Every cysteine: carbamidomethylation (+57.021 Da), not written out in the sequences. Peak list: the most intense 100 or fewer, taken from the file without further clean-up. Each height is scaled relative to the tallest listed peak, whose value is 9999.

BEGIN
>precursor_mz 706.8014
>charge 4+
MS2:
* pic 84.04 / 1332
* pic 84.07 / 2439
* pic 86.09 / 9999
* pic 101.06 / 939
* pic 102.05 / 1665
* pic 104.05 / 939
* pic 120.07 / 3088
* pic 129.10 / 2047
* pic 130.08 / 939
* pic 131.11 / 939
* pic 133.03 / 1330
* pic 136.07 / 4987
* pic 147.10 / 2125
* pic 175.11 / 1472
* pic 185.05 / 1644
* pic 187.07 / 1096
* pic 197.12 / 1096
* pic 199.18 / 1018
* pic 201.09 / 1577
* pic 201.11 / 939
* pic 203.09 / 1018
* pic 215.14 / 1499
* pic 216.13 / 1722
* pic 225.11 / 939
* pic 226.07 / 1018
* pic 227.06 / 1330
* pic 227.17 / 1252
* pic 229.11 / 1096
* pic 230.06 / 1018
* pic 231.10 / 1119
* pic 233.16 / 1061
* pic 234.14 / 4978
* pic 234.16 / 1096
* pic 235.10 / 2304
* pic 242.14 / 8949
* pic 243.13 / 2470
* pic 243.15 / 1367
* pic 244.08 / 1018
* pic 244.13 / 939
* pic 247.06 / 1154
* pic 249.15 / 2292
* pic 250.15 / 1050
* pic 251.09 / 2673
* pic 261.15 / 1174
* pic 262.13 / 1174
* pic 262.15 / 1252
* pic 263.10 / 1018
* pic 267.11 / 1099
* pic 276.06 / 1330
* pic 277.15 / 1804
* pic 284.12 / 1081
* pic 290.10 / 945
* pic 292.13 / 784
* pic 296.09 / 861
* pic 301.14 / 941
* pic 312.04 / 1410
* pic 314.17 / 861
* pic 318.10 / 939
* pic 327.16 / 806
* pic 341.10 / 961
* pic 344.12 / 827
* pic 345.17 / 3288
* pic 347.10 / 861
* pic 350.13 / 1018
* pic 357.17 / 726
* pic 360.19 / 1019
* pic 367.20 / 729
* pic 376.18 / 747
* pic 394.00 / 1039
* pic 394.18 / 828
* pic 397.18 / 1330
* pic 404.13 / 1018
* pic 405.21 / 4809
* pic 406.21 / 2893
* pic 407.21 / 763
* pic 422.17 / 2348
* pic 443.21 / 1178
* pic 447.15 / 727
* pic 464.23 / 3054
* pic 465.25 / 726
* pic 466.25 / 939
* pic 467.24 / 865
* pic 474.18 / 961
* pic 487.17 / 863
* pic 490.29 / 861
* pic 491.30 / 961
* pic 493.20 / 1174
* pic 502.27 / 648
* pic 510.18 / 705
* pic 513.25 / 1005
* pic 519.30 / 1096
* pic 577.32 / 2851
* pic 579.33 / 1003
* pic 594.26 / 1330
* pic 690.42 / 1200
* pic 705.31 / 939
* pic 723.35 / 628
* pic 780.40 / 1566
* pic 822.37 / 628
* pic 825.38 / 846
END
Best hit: AEIEMMDAYDYVVENDNVETACDK (fairly high)
Mods: only the fixed ones
Matched intensity: 6%
Bond coverage: 7 of 23
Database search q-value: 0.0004
Taxon: Bacillus subtilis
Order not fixed by the main ion series: A1-E2, M5-N17, V18-E19, C22-K24
Identified fragments: 201.09 (b2); 244.13 (y2-H2O); 314.17 (b3); 422.17 (y3); 443.21 (b4); 493.20 (y4); 594.26 (y5); 822.37 (y7)

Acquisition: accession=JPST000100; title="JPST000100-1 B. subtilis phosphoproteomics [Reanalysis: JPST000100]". Sample from Bacillus subtilis. Experimental condition: extract: phosphopeptide enrichment. The sample was digested using trypsin. Instrument for these spectra: TripleTOF 5600.